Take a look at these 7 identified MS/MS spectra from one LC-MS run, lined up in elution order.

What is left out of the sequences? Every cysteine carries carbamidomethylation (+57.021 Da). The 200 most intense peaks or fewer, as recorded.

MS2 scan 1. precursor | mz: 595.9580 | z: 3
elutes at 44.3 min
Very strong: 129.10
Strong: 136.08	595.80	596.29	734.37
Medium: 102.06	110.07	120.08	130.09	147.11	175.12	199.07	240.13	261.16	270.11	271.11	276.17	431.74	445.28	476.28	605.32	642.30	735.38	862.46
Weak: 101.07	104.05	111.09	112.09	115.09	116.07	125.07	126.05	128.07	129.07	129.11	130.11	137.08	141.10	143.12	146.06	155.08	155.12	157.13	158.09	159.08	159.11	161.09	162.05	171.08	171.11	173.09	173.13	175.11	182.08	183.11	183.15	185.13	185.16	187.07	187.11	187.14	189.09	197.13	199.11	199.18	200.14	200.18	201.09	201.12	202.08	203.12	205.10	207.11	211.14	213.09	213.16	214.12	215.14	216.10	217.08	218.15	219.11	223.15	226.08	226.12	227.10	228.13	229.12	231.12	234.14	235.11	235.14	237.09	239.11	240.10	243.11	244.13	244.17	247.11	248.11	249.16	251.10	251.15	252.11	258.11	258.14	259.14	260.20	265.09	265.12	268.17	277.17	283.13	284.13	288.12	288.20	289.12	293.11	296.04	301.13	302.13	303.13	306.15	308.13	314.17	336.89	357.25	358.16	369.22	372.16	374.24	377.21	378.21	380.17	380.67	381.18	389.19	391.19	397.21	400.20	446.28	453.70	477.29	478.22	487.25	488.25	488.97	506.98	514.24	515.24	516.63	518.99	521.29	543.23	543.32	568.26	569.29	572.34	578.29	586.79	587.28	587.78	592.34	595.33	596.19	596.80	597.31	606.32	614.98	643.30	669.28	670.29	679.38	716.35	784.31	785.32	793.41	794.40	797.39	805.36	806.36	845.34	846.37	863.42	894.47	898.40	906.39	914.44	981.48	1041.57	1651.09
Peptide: VYHNQYSTNSFALNK [high]
Precursor error: +2.2 ppm
Explained intensity: 30%
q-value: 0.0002
Organism: Homo sapiens
Stretches of unproven order: V1-H3
Interpreted peaks:
- y_1+, 147.11
- y_2+, 261.16
- y_3+, 374.24
- y_4+, 445.28
- y_5+, 592.34
- y_6+, 679.38
- y_7+, 793.41
- y_7++, 397.21
- y_8+, 894.47
- b_3+, 400.20
- b_4+, 514.24
- b_5+, 642.30
- b_6+, 805.36
- y_1-H2O+, 129.10
- y_1-NH3+, 130.09
- y_2-NH3+, 244.13
- a_2+, 235.14
- internal STN, 303.13
- internal HNQ, 380.17
- internal YHNQ, 543.23
- Q immonium, 101.07
- H immonium, 110.07
- F immonium, 120.08
- Y immonium, 136.08
- y_1-H2O+ M+1, 130.11
- Y immonium M+1, 137.08
- y_4+ M+1, 446.28
- b_5+ M+1, 643.30
- b_6+ M+1, 806.36

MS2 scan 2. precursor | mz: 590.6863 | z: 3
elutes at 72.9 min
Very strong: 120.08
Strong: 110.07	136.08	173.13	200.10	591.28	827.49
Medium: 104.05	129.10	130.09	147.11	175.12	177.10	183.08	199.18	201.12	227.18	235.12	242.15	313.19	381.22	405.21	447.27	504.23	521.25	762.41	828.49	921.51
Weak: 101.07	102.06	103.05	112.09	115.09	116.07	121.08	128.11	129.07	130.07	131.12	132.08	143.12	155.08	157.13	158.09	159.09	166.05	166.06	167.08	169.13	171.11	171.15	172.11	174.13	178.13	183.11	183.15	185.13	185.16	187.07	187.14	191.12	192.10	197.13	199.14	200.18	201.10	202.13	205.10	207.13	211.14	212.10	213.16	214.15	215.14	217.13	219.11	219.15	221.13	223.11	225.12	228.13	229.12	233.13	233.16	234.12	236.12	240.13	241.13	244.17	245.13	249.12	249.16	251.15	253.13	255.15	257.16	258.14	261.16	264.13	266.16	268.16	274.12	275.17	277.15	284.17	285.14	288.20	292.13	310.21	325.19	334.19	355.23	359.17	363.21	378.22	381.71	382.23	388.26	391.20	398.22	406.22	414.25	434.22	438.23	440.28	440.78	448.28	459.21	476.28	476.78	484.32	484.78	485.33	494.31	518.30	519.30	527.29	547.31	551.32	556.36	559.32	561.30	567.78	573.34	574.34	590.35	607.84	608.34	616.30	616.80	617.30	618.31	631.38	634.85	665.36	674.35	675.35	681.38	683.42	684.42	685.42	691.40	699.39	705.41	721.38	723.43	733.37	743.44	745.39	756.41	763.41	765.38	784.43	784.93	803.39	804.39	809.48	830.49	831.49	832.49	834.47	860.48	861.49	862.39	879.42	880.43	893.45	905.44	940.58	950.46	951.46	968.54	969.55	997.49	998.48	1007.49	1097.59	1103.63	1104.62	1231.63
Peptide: AQLILQYIPHVIPHK [high]
Precursor error: +1.0 ppm
Explained intensity: 28%
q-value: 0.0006
Organism: Homo sapiens
Stretches of unproven order: A1-Q2, I4-Q6, P9-V11
Interpreted peaks:
- y_1+, 147.11
- y_2+, 284.17
- y_3+, 381.22
- y_3++, 191.12
- y_4+, 494.31
- y_7+, 827.49
- y_7++, 414.25
- y_8+, 940.58
- y_9+, 1103.63
- b_2+, 200.10
- b_3+, 313.19
- y_1-H2O+, 129.10
- y_1-NH3+, 130.09
- y_3-H2O+, 363.21
- y_10-NH3++, 607.84
- b_2-NH3+, 183.08
- a_2+, 172.11
- internal VIP, 310.21
- internal PHV, 334.19
- internal QLI, 355.23
- internal LQY, 405.21
- internal IPHV, 447.27
- internal PHVIPH, 681.38
- Q immonium, 101.07
- H immonium, 110.07
- Y immonium, 136.08
- b_2+ M+1, 201.10
- y_3+ M+1, 382.23
- internal LQY M+1, 406.22
- internal IPHV M+1, 448.28
- y_10-NH3++ M+1, 608.34
- y_7+ M+1, 828.49
Looks chimeric with: KFMNPFNMPNLYQK/3 at m/z 591.29, with y_2+ 275.17, y_3+ 438.23, b_4+ 521.25, y_4+ 551.32, b_5+ 618.31, y_5+ 665.36, y_6+ 762.41, b_6+ 765.38, b_7+ 879.42, y_7+ 893.45

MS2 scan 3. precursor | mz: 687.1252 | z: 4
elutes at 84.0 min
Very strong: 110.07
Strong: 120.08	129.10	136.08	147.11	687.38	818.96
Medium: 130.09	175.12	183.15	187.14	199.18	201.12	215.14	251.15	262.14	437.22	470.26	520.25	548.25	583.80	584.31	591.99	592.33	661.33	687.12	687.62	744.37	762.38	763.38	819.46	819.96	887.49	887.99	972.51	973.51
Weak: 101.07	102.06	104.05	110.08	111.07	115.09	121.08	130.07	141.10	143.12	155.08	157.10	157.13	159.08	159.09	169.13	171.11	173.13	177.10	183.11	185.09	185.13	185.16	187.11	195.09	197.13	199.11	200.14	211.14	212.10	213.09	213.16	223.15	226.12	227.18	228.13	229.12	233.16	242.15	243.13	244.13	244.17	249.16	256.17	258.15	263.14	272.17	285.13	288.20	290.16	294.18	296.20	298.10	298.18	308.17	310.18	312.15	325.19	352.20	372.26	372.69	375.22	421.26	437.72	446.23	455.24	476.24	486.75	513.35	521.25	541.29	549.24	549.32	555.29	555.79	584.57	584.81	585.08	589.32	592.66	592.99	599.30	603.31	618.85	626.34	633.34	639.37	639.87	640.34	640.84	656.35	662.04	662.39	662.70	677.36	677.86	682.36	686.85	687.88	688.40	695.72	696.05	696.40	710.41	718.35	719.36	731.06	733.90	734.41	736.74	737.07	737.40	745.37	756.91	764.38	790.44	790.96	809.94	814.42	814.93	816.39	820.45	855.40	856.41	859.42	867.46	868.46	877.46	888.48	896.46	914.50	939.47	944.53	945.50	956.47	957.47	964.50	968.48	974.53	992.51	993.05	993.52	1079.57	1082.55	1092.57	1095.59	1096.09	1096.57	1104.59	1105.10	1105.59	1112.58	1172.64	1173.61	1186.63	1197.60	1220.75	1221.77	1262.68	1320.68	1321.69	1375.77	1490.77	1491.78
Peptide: [-17.0265]-QGELHLTPLHGILQLRPSFSYLDK [high]
Precursor error: +2.4 ppm
Explained intensity: 63%
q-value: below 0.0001
Organism: Homo sapiens
Stretches of unproven order: Q1-E3, L4-H5, P8-L9, Q14-L15, P17-S20
Interpreted peaks:
- y_1+, 147.11
- y_2+, 262.14
- y_3+, 375.22
- y_8+, 956.47
- y_9+, 1112.58
- y_11++, 677.36
- y_12++, 733.90
- y_13++, 790.44
- y_14++, 818.96
- y_15++, 887.49
- y_15+++, 591.99
- y_17+++, 662.04
- y_18+++, 695.72
- b_3+, 298.10
- b_5+, 548.25
- b_6+, 661.33
- b_7+, 762.38
- b_9+, 972.51
- b_10++, 555.29
- b_11++, 583.80
- b_12++, 640.34
- b_20++, 1104.59
- b_20+++, 736.74
- y_1-H2O+, 129.10
- y_1-NH3+, 130.09
- y_2-H2O+, 244.13
- y_14-H2O++, 809.94
- b_7-H2O+, 744.37
- b_7-H2O++, 372.69
- b_20-H2O++, 1095.59
- a_5+, 520.25
- a_6+, 633.34
- precursor++++, 687.12
- internal GI-CO, 143.12
- internal PS-CO, 157.10
- internal GI, 171.11
- internal PL-CO, 183.15
- internal PS, 185.09
- internal LT-CO, 187.14
- internal HG, 195.09
- internal LT-H2O, 197.13
- internal TP, 199.11
- internal IL-CO, 199.18
- internal LD-CO, 201.12
- internal PL, 211.14
- internal LT, 215.14
- internal LH-CO, 223.15
- internal IL, 227.18
- internal LD, 229.12
- internal LQ, 242.15
- internal EL, 243.13
- internal LH, 251.15
- internal LHG, 308.17
- internal HLT, 352.20
- internal LHGI, 421.26
- Q immonium, 101.07
- E immonium, 102.06
- H immonium, 110.07
- F immonium, 120.08
- Y immonium, 136.08
- H immonium M+1, 111.07
- F immonium M+1, 121.08
- y_2+ M+1, 263.14
- a_5+ M+1, 521.25
- b_10++ M+1, 555.79
- b_11++ M+1, 584.31
- b_11++ M+2, 584.81
- y_15+++ M+1, 592.33
- y_15+++ M+2, 592.66
- b_12++ M+1, 640.84
- y_11++ M+1, 677.86
- y_18+++ M+1, 696.05
- b_20+++ M+1, 737.07
- b_20+++ M+2, 737.40
- b_7-H2O+ M+1, 745.37
- b_7+ M+1, 763.38
- b_7+ M+2, 764.38
- y_14++ M+1, 819.46
- y_14++ M+2, 819.96
- y_15++ M+1, 887.99
- y_15++ M+2, 888.48
- y_8+ M+1, 957.47
- b_9+ M+1, 973.51
- b_9+ M+2, 974.53
- b_20-H2O++ M+1, 1096.09
- b_20++ M+1, 1105.10

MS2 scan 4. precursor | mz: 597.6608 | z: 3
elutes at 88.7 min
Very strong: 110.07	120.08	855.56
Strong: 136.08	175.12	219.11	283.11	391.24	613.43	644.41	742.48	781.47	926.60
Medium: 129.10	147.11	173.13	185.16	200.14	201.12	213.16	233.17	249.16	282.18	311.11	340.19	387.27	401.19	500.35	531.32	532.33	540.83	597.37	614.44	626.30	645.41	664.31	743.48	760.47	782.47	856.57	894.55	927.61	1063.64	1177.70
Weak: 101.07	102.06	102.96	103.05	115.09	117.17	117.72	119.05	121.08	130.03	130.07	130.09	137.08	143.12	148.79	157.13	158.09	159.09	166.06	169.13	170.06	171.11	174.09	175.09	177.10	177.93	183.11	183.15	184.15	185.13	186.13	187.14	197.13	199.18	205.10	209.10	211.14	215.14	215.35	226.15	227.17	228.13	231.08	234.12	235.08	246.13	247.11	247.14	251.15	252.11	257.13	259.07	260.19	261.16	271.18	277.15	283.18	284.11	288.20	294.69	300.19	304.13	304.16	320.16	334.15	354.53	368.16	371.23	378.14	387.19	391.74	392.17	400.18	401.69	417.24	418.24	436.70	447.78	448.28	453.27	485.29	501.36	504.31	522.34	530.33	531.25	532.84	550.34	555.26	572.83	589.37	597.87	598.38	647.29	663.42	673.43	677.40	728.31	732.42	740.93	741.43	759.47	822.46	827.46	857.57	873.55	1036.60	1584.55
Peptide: M[+15.9949]YGFVNHALELLVIR [high]
Precursor error: +3.2 ppm
Explained intensity: 50%
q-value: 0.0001
Organism: Homo sapiens
Stretches of unproven order: G3-V5
Interpreted peaks:
- y_1+, 175.12
- y_2+, 288.20
- y_3+, 387.27
- y_4+, 500.35
- y_5+, 613.43
- y_6+, 742.48
- y_7+, 855.56
- y_8+, 926.60
- y_9+, 1063.64
- y_10+, 1177.70
- y_10++, 589.37
- y_13++, 740.93
- y_14++, 822.46
- b_2+, 311.11
- b_6+, 728.31
- y_1-NH3+, 158.09
- y_2-NH3+, 271.18
- y_13-NH3++, 732.42
- b_2-CH4SO+, 247.11
- b_3-CH4SO+, 304.13
- b_6-CH4SO+, 664.31
- a_2+, 283.11
- internal AL-CO, 157.13
- internal GF-CO, 177.10
- internal AL, 185.13
- internal LV-CO, 185.16
- internal LL-CO, 199.18
- internal GF, 205.10
- internal HA, 209.10
- internal LV, 213.16
- internal LL, 227.17
- internal FV, 247.14
- internal NH, 252.11
- internal GFV, 304.16
- internal YGF, 368.16
- E immonium, 102.06
- H immonium, 110.07
- F immonium, 120.08
- Y immonium, 136.08
- F immonium M+1, 121.08
- Y immonium M+1, 137.08
- a_2+ M+1, 284.11
- y_4+ M+1, 501.36
- y_5+ M+1, 614.44
- y_13++ M+1, 741.43
- y_7+ M+1, 856.57
- y_7+ M+2, 857.57
- y_8+ M+1, 927.61

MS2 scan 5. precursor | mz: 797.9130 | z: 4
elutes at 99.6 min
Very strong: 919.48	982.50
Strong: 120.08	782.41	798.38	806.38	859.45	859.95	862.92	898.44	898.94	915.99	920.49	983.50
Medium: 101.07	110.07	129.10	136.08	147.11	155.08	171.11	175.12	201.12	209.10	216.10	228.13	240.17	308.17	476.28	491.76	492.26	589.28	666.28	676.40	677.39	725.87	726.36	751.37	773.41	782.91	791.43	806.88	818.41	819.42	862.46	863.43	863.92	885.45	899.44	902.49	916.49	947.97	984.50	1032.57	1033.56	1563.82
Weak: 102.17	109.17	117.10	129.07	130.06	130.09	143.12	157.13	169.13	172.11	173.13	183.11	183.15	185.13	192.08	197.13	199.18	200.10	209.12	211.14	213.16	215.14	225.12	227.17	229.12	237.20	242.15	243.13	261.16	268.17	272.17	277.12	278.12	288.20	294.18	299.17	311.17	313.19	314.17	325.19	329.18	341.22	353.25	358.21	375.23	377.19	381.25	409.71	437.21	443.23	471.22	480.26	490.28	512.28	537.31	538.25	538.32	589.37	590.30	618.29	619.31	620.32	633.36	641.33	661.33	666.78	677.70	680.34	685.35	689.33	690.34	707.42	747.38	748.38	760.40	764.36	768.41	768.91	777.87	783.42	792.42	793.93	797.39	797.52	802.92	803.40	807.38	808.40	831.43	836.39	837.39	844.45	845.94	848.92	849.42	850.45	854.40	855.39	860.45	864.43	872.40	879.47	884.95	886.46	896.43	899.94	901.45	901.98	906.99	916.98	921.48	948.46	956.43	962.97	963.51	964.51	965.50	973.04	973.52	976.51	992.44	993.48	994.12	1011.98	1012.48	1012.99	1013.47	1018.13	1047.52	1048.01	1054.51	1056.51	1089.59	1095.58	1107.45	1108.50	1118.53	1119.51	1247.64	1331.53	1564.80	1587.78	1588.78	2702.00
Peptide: AHVESFNYAVHEGLGLAVQAIPPFEFAFK [high]
Precursor error: +3.1 ppm
Explained intensity: 35%
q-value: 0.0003
Organism: Homo sapiens
Stretches of unproven order: A1-H2, S5-V10, H11-L14, Q19-A20, P23-F24
Interpreted peaks:
- y_1+, 147.11
- y_2+, 294.18
- y_3++, 183.11
- y_4+, 512.28
- y_5+, 641.33
- y_7+, 885.45
- y_7++, 443.23
- y_8+, 982.50
- y_8++, 491.76
- y_9+, 1095.58
- b_2+, 209.10
- b_3+, 308.17
- b_4+, 437.21
- b_10+, 1118.53
- b_14++, 777.87
- b_15++, 806.38
- b_16++, 862.92
- b_17++, 898.44
- b_18++, 947.97
- b_20++, 1047.52
- y_1-H2O+, 129.10
- y_1-NH3+, 130.09
- b_16-NH3++, 854.40
- internal GLG, 228.13
- internal GLA, 242.15
- internal AVQ, 299.17
- internal QAI, 313.19
- internal GLGL, 341.22
- internal PPFE, 471.22
- internal PPFEF, 618.29
- internal PPFEFA, 689.33
- Q immonium, 101.07
- H immonium, 110.07
- F immonium, 120.08
- Y immonium, 136.08
- y_8++ M+1, 492.26
- b_15++ M+1, 806.88
- b_15++ M+2, 807.38
- b_16++ M+1, 863.43
- y_7+ M+1, 886.46
- b_17++ M+1, 898.94
- b_17++ M+2, 899.44
- b_17++ M+3, 899.94
- b_18++ M+1, 948.46
- y_8+ M+1, 983.50
- y_8+ M+2, 984.50
- b_20++ M+1, 1048.01

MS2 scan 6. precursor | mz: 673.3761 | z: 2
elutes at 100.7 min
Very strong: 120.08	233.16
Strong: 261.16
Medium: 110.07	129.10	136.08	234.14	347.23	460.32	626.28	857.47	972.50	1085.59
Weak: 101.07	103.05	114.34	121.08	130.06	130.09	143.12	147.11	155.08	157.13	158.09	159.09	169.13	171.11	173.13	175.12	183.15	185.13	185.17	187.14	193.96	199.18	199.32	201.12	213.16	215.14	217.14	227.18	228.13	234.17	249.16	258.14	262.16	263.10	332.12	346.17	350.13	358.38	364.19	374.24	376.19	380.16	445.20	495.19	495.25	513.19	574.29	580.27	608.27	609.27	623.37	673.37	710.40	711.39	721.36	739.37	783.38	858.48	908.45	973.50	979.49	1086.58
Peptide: FLIDFSYLLSK [high]
Precursor error: +3.5 ppm
Explained intensity: 72%
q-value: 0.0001
Organism: Homo sapiens
Stretches of unproven order: F1-L2
Interpreted peaks:
- y_1+, 147.11
- y_2+, 234.14
- y_3+, 347.23
- y_4+, 460.32
- y_5+, 623.37
- y_6+, 710.40
- y_7+, 857.47
- y_8+, 972.50
- y_9+, 1085.59
- b_2+, 261.16
- b_3+, 374.24
- y_1-H2O+, 129.10
- y_1-NH3+, 130.09
- a_2+, 233.16
- precursor++, 673.37
- internal LS-CO, 173.13
- internal LI-CO, 199.18
- internal LS, 201.12
- internal LI, 227.18
- internal DF, 263.10
- internal DFS-H2O, 332.12
- internal SYL-H2O, 346.17
- internal DFS, 350.13
- internal SYL, 364.19
- internal IDF, 376.19
- internal DFSY, 513.19
- F immonium, 120.08
- Y immonium, 136.08
- F immonium M+1, 121.08
- a_2+ M+1, 234.17
- b_2+ M+1, 262.16
- y_8+ M+1, 973.50

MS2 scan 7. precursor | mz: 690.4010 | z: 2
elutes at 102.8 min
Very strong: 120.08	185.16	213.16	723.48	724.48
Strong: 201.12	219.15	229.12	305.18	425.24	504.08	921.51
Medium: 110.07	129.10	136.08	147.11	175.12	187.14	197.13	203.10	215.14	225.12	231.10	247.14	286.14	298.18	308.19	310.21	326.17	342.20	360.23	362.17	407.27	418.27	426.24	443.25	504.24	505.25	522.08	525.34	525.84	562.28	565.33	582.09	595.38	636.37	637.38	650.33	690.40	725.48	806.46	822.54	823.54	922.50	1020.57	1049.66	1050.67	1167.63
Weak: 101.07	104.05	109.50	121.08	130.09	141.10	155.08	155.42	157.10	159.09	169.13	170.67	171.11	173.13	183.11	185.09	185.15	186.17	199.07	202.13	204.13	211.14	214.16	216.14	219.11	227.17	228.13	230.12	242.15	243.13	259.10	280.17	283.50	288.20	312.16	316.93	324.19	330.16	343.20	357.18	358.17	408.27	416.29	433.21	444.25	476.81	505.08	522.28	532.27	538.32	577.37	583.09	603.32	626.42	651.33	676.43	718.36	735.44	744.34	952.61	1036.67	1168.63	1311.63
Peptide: LVFVDAVAFLTGK [high]
Precursor error: +1.0 ppm
Explained intensity: 33%
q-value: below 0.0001
Organism: Homo sapiens
Stretches of unproven order: L1-V2, D5-A6
Interpreted peaks:
- y_1+, 147.11
- y_2+, 204.13
- y_3+, 305.18
- y_4+, 418.27
- y_5+, 565.33
- y_6+, 636.37
- y_7+, 735.44
- y_9+, 921.51
- y_10+, 1020.57
- y_11+, 1167.63
- b_2+, 213.16
- b_3+, 360.23
- y_1-H2O+, 129.10
- y_1-NH3+, 130.09
- a_2+, 185.16
- precursor++, 690.40
- internal AVA, 242.15
- internal VDA, 286.14
- internal DAVA, 357.18
- internal FVD, 362.17
- internal FVDA, 433.21
- F immonium, 120.08
- F immonium M+1, 121.08
- a_2+ M+1, 186.17
- b_2+ M+1, 214.16
- y_6+ M+1, 637.38
- y_11+ M+1, 1168.63
Looks chimeric with: DLLTLVPPLVGLK/2 at m/z 689.44, with b_2+ 229.12, b_3+ 342.20, y_4+ 416.29, b_4+ 443.25, y_6+ 626.42, y_7+ 723.48, y_8+ 822.54, y_10+ 1036.67

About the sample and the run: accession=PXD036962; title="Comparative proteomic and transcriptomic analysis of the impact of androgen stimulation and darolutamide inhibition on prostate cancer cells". In terms of species, the sample is from Homo sapiens. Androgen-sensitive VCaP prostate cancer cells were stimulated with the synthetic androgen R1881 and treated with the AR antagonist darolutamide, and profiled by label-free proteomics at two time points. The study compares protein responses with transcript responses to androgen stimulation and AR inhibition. Peptides were generated by digestion with trypsin. Spectra were recorded on Q Exactive Plus using HCD fragmentation.